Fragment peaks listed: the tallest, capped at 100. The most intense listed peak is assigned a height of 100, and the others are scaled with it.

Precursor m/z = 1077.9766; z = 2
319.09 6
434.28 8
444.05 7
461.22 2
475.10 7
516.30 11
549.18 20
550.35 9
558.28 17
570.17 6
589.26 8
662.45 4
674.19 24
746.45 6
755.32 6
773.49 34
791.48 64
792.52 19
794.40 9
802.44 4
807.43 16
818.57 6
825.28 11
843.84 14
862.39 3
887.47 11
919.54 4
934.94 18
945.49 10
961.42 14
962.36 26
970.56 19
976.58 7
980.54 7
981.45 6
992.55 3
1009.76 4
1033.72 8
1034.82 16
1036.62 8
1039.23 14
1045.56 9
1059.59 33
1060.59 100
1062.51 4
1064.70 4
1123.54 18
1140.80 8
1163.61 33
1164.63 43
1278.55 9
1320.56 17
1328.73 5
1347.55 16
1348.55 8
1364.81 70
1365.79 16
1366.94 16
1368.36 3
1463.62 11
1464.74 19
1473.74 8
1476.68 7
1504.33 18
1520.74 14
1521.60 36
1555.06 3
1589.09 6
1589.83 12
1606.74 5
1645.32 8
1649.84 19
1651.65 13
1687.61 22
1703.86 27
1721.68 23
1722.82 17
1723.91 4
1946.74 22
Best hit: GTEFAEGVSNSN[Deamidated]GIEIDDGSR [0.65]
Peaks accounted for:
- y3, 319.09
- y4, 434.28
- y5, 549.18
- y5 isotope, 550.35
- y6, 662.45
- b7-H2O or y13-H2O^2+, 674.19
- b8-H2O, 773.49
- y7 or b8, 791.48
- y8-NH3, 887.47
- y9, 961.42
- b10, 992.55
- y10-NH3, 1059.59
- b11-NH3, 1062.51
- y11, 1163.61
- b14-NH3 or y13-NH3, 1347.55
- y13, 1364.81
- y13 isotope, 1365.79
- y14, 1463.62
- b15-NH3, 1476.68
- y15, 1520.74
- b16-NH3, 1589.83
- b16, 1606.74
- y16, 1649.84
- b17-H2O or y17-NH3, 1703.86
- b17, 1721.68
- b17 isotope, 1722.82

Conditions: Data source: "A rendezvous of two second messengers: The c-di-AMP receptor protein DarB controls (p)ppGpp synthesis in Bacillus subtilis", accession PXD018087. Sampled organism(s): Bacillus subtilis subsp. subtilis str. 168. Sample details: strain: 168; material: affinity pull-down eluate; extract: SDS-PAGE gel band, in-gel trypsin digest. enzyme=trypsin. Spectra were acquired by CID fragmentation. Fragments were measured at unit resolution, so match them within 0.5 m/z.